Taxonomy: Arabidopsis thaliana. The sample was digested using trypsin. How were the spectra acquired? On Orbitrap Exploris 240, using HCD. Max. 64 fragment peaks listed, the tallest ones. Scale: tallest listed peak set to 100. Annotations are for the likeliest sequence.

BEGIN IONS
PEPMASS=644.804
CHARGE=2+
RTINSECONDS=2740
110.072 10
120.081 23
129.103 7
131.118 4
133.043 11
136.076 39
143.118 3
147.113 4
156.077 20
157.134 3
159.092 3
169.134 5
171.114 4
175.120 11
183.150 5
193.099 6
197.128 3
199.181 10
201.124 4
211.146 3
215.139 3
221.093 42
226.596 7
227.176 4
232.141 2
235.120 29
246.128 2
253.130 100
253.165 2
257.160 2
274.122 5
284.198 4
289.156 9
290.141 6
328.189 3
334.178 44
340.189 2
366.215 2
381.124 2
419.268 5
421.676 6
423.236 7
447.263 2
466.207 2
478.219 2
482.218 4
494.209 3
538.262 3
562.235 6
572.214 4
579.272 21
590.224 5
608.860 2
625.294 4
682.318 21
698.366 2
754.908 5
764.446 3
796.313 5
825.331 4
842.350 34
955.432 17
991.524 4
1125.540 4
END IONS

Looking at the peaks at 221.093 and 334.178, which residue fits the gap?
gap=113.085; residue=leucine or isoleucine (L/I); residue mass=113.084

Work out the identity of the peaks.
156.077 = y1; 253.130 = y2; 366.215 = y3; 423.236 = y4; 538.262 = y5; 625.294 = y6; 682.318 = y7; 842.350 = y8; 421.676 = y8^2; 955.432 = y9; 478.219 = y9^2; 1125.540 = y11; 221.093 = b2; 334.178 = b3; 447.263 = b4; 235.120 = y2-H2O; 193.099 = a2; 419.268 = a4; 143.118 = internal-GL-CO; 171.114 = internal-GL; 183.150 = internal-LP-CO; 199.181 = internal-LL-CO; 211.146 = internal-LP; 227.176 = internal-LL; 246.128 = internal-LC[+57.0215]-CO; 274.122 = internal-LC[+57.0215]; 284.198 = internal-GLL; 110.072 = immonium H; 133.043 = immonium C(cam); 136.076 = immonium Y

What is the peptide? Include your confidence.
YGLLC[+57.0215]GSDGLPH
Confidence: 99%

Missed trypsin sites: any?
There are none.

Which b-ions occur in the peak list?
b2, b3 and b4.